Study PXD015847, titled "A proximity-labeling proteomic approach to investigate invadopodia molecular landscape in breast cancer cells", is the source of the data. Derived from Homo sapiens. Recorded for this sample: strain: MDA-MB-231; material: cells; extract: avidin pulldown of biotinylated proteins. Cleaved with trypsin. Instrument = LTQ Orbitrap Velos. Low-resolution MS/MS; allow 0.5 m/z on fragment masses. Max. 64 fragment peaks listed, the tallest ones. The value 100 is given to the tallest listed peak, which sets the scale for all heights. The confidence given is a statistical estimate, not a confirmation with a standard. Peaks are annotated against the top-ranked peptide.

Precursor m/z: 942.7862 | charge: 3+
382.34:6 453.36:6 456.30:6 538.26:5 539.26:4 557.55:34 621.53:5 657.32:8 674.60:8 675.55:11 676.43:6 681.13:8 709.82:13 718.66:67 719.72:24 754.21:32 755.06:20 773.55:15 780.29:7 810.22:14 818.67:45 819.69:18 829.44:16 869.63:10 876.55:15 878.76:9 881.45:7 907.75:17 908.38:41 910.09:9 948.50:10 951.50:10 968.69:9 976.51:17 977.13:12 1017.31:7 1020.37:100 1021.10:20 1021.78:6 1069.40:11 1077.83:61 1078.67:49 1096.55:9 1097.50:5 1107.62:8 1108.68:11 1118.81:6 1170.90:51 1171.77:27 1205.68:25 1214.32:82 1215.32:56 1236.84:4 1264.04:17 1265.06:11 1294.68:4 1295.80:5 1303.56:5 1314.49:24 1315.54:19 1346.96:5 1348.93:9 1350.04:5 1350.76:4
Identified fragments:
456.30  y4
773.55  y7
557.55  y10++
621.53  y11++
718.66  y13++
754.21  y14++
818.67  y15++
976.51  y19++
1020.37  y20++
1077.83  y21++
1170.90  y22++
1214.32  y23++
1264.04  y24++
1314.49  y25++
1096.55  y10-NH3
382.34  b4-H2O
1303.56  b13-NH3
1097.50  y10-NH3 isotope
Candidate: QATVSWDSGGSDEAPPKPSRPGYPSPR [0.99]
Modified residues: none | Cleavages seen: 14 of 26 | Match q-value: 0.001 | Precursor neutral mass: 2825.337 Da | Residues whose order the peaks leave open: Q1-A2, G9-D12, P18-R20, P21-Y23, P24-R27